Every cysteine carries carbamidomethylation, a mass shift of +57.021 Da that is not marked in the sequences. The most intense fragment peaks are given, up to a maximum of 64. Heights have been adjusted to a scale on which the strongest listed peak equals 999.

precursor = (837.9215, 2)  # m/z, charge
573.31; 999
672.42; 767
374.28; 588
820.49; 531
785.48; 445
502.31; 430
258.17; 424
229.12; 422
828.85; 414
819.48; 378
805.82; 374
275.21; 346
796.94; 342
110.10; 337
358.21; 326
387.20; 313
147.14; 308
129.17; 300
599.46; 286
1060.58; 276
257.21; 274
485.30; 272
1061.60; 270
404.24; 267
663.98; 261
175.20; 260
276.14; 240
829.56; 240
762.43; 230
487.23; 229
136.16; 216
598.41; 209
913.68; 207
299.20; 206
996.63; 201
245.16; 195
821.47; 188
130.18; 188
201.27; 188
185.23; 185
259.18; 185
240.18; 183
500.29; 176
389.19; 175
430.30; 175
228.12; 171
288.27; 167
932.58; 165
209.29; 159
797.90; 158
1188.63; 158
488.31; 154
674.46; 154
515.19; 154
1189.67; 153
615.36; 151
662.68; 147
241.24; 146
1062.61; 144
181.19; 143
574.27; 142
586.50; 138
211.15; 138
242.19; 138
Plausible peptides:
#1 IDEEQM(+15.99)QIVAQVQK (near certain, 99%)
PTMs: oxidation on M6
Formula: C70H119N19O26S
Monoisotopic mass: 1673.8294 Da
From protein: Uncharacterized protein (SPN3US_0201, G5DEU4)
Residues: 330-343
Protein's organism: Salmonella phage
Residues whose order the peaks leave open: I1-D2
Ion assignments: y5 at 573.31, y6 at 672.42, y3 at 374.28, y7 at 785.48, y4 at 502.31, y2-NH3 at 258.17, b2 at 229.12, precursor-H2O 2+ at 828.85, y2 at 275.21, b3 at 358.21, y1 at 147.14, y1-H2O at 129.17, y9 at 1060.58, y2-H2O at 257.21, y4-NH3 at 485.30, b6 at 762.43, b4 at 487.23, y8 at 913.68, a2 at 201.27, y10 at 1188.63, b5 at 615.36, y5 M+1 at 574.27, b2-H2O at 211.15

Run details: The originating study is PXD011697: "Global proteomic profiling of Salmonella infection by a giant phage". Source species: Salmonella phage SPN3US. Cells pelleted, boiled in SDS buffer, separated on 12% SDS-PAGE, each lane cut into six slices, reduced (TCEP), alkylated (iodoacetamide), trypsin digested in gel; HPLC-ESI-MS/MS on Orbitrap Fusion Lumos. The sample: material: cells; medium: M9CA medium with glucose. The digestion used trypsin. Spectra from Orbitrap Fusion Lumos. Fragments were measured at unit resolution, so match them within 0.5 m/z.